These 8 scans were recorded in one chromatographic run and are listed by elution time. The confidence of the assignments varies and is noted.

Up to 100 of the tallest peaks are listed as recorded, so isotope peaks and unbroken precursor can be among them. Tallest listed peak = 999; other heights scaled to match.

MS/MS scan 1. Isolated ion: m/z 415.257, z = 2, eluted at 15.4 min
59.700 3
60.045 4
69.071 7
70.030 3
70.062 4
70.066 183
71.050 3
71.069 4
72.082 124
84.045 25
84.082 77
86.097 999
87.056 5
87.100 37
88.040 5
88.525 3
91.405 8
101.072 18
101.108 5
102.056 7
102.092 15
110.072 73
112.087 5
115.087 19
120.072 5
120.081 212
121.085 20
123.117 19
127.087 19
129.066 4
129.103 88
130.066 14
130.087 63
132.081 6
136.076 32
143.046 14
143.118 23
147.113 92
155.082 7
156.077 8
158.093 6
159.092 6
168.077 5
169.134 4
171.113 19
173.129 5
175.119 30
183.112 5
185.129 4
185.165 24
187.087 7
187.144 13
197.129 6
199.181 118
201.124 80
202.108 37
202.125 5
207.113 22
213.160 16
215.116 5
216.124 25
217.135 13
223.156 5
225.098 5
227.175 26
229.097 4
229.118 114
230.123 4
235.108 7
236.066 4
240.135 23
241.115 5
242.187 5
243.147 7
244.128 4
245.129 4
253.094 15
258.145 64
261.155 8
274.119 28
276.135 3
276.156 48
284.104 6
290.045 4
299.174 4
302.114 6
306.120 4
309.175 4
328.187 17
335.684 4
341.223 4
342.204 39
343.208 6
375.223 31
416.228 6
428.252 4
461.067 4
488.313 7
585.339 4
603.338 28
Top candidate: LLDLVEK - low, 60%
Neutral mass: 828.499 Da
Matched peaks: 72.082 imm V, 84.045 imm E-H2O, 84.082 imm K-NH3, 86.097 imm L/I, 87.100 imm L/I isotope, 88.040 imm D, 101.108 imm K, 102.056 imm E, 129.103 y(1)-H2O+, 130.087 y(1)-NH3+, 147.113 y(1)+, 185.165 int(LV-CO), 199.181 a(2)+, 201.124 int(LD-CO), 202.125 int(LD-CO) isotope, 213.160 int(LV), 227.175 b(2)+, 229.118 int(LD), 230.123 int(LD) isotope, 258.145 y(2)-H2O+, 276.156 y(2)+, 328.187 int(DLV), 342.204 b(3)+, 343.208 b(3)+ isotope, 375.223 y(3)+, 488.313 y(4)+, 603.338 y(5)+

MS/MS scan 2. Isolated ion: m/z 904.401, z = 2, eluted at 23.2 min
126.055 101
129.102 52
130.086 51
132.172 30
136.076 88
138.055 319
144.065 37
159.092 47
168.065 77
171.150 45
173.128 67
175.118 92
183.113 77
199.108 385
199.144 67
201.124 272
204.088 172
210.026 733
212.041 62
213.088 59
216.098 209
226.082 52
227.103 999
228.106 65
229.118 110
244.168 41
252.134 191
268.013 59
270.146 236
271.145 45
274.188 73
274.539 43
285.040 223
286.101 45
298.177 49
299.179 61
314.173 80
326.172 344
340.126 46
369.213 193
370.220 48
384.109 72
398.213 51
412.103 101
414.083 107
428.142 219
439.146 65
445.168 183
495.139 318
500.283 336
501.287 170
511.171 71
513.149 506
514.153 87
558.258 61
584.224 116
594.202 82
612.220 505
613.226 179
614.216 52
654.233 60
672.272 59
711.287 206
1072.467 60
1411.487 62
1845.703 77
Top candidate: unidentified
Neutral mass: 1806.787 Da

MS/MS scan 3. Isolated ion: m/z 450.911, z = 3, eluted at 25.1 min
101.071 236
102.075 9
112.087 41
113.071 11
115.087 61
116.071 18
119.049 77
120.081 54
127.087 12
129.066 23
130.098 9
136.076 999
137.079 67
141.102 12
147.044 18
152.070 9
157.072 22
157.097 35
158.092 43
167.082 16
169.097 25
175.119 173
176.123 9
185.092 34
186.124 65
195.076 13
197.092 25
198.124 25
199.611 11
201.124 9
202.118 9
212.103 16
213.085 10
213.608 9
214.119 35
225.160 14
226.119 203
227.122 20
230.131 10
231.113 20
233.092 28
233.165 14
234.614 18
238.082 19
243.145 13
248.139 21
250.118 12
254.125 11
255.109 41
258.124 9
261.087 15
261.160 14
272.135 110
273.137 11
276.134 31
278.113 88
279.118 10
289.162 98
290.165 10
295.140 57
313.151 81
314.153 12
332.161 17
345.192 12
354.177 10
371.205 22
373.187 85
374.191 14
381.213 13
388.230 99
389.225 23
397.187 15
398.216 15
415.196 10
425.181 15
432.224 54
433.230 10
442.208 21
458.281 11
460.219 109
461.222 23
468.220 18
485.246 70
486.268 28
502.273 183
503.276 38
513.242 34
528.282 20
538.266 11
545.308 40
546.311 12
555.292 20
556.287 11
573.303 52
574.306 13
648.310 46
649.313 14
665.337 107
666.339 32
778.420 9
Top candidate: unknown
Neutral mass: 1349.711 Da

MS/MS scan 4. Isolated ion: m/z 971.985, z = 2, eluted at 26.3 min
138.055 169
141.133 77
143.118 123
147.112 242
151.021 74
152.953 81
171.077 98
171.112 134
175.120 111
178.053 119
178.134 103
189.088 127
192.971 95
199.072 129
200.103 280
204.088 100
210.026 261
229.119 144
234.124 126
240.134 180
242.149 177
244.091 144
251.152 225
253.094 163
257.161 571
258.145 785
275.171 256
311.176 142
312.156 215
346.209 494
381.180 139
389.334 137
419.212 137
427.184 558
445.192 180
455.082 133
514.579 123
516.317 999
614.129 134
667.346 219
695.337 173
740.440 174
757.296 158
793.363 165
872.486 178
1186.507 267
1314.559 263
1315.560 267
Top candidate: ESIDLHDNFDQIGLAQK - very high, 99%
PTMs: none
Neutral mass: 1941.955 Da
Matched peaks: 143.118 int(IG-CO), 147.112 y(1)+, 171.112 int(IG), 189.088 a(2)+, 199.072 b(2)-H2O+, 200.103 int(AQ), 229.119 int(ID), 242.149 int(QI), 244.091 int(DQ), 251.152 int(LH), 253.094 int(HD), 257.161 y(2)-H2O+, 258.145 y(2)-NH3+, 275.171 y(2)+, 312.156 b(3)-H2O+, 346.209 y(3)+, 427.184 b(4)-H2O+, 445.192 b(4)+, 516.317 y(5)+, 667.346 a(6)+, 695.337 b(6)+, 740.440 y(7)-NH3+, 872.486 y(8)+, 1186.507 b(10)+, 1314.559 b(11)+, 1315.560 b(11)+ isotope

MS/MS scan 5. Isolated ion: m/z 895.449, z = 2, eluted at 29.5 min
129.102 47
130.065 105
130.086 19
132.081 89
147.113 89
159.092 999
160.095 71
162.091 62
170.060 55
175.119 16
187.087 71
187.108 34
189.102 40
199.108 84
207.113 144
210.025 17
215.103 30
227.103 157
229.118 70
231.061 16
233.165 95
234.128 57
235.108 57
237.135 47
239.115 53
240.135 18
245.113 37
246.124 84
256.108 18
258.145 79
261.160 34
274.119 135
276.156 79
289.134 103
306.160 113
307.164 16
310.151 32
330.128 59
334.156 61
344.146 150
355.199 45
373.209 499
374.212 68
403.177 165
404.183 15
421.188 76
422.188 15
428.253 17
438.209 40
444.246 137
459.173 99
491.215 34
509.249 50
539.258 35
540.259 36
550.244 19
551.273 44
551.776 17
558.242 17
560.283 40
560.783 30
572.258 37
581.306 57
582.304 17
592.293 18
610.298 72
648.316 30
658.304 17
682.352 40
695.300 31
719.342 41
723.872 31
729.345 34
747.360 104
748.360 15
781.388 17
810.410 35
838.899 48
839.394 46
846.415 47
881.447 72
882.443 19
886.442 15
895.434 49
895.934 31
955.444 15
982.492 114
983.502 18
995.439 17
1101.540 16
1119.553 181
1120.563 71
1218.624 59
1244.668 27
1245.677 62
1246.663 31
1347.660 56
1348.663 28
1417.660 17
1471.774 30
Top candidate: SDLPGIDVFVSTADPEK - moderate, 70%
Neutral mass: 1788.883 Da
Matched peaks: 129.102 y(1)-H2O+, 130.086 y(1)-NH3+, 147.113 y(1)+, 258.145 y(2)-H2O+, 276.156 y(2)+, 355.199 y(3)-H2O+, 373.209 y(3)+, 374.212 y(3)+ isotope, 729.345 y(7)-H2O+, 747.360 y(7)+, 748.360 y(7)+ isotope, 846.415 y(8)+, 886.442 precursor-H2O++, 1417.660 b(14)+

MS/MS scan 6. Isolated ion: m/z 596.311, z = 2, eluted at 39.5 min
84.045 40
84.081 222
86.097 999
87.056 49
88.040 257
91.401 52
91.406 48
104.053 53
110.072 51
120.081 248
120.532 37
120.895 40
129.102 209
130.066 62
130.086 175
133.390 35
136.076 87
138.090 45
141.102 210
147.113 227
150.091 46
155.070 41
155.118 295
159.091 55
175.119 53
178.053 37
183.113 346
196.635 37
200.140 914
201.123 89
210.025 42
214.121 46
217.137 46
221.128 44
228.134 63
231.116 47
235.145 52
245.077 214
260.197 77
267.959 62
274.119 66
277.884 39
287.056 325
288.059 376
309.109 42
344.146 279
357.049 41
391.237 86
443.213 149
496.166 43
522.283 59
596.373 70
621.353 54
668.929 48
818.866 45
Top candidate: NIDEVVMMLK - high, 85%
PTMs: none
Neutral mass: 1190.607 Da
Matched peaks: 84.045 imm E-H2O, 84.081 imm K-NH3, 86.097 imm L/I, 87.056 a(1)+, 88.040 imm D, 104.053 imm M, 129.102 y(1)-H2O+, 130.086 y(1)-NH3+, 147.113 y(1)+, 200.140 a(2)+, 228.134 b(2)+, 260.197 y(2)+, 344.146 int(DEV), 391.237 y(3)+, 443.213 int(DEVV), 522.283 y(4)+, 621.353 y(5)+

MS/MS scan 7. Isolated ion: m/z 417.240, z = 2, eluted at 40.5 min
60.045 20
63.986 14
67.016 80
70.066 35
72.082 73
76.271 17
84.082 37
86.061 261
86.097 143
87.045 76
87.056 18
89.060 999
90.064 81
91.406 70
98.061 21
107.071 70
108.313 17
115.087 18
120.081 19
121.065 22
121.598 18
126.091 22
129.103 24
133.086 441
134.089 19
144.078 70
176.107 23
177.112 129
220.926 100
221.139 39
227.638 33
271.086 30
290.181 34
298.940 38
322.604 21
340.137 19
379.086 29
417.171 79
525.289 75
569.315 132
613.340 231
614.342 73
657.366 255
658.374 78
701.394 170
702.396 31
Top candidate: none found
Neutral mass: 832.465 Da

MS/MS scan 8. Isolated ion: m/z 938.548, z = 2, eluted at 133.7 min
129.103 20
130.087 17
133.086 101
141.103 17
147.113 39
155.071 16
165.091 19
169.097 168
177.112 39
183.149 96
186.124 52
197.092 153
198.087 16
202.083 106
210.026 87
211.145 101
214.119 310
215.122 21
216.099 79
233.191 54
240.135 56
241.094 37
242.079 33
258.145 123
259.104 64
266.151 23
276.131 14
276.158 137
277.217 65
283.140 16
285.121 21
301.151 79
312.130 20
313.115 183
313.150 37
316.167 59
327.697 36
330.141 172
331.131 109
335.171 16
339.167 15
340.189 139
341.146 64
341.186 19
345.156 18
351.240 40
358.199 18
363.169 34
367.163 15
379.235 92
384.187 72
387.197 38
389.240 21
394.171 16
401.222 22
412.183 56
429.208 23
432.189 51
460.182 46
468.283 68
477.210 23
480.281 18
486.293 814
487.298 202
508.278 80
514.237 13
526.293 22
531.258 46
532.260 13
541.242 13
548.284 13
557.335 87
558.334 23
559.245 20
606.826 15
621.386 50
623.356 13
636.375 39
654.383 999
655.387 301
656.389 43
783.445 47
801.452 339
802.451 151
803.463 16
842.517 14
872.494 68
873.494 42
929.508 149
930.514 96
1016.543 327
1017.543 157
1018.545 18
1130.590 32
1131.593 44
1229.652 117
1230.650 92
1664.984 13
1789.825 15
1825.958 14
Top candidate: unknown
Neutral mass: 1875.081 Da

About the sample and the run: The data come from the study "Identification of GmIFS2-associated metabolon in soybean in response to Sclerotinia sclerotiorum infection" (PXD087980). Source organism: Glycine max. Experimental condition: strain: Williams 82; material: stem; genotype: GmIFS2-YFP transgenic; treatment: Sclerotinia sclerotiorum infection; extract: anti-GFP co-immunoprecipitation. Digestion protease: trypsin. Spectrometer: Q Exactive.